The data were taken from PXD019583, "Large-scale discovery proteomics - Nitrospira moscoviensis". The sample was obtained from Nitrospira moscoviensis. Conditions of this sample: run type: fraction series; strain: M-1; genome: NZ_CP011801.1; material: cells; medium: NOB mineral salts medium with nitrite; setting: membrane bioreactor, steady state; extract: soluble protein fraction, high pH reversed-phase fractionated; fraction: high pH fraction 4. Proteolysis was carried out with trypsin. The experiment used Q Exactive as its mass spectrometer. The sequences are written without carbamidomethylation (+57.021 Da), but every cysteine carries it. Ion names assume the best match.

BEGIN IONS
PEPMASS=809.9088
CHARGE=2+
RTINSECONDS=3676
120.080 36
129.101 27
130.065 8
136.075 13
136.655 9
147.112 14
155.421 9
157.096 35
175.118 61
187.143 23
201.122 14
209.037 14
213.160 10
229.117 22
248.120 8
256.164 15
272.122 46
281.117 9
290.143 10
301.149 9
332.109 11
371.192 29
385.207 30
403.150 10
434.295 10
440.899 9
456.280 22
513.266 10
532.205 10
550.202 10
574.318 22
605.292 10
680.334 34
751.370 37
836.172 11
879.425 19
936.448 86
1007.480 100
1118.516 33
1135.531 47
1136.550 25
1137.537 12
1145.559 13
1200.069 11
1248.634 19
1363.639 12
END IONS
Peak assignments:
120.080: immonium F
129.101: a2
157.096: b2
175.118: y1
201.122: DL-CO internal
229.117: DL internal
256.164: b3
272.122: GVD internal
290.143: y2
371.192: b4
385.207: GVDL internal
605.292: y5-H2O
680.334: y6
751.370: y7
879.425: y8
936.448: y9
1007.480: y10
1118.516: y11-NH3
1135.531: y11
1248.634: y12
1363.639: y13
Putative peptide: VGVDLQAGQAGSFVDR 99%
Mods: none
Matched intensity: 70%
Bond coverage: 11 of 15
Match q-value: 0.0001
Species: Nitrospira moscoviensis
Neutral mass: 1617.803 Da
Order not shown by the fragments: V1-G2, G11-V14